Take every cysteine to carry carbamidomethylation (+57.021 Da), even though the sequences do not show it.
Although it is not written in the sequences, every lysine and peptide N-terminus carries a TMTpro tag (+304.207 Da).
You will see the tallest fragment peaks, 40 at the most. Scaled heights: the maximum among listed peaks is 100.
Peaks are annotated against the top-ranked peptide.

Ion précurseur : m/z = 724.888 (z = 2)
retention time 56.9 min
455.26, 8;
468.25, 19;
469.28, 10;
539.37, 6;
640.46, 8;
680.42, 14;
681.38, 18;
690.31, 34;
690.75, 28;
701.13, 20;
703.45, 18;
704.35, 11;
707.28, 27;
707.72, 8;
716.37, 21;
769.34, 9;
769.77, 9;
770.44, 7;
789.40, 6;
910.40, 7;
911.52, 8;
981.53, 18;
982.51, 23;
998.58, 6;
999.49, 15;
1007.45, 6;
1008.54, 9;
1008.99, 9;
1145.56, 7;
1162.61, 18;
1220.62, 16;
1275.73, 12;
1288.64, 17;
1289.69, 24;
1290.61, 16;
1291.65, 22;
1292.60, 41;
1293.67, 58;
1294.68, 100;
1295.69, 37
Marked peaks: [(680.42, "y6"), (910.40, "y8"), (981.53, "y9"), (468.25, "b1"), (539.37, "b2"), (640.46, "b3"), (769.34, "b4"), (998.58, "b7")]
Call: YATETGAYIR, moderate, 70%
Precursor neutral mass: 1447.761 Da

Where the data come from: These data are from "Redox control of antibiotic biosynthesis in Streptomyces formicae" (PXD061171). Sampled organism(s): Streptomyces formicae. Conditions of this sample: material: whole-cell biomass; medium: SFM agar; time: 5 days growth. Enzyme: trypsin. Measured on Orbitrap Eclipse (CID). The fragment scans are low resolution (about ±0.5 m/z).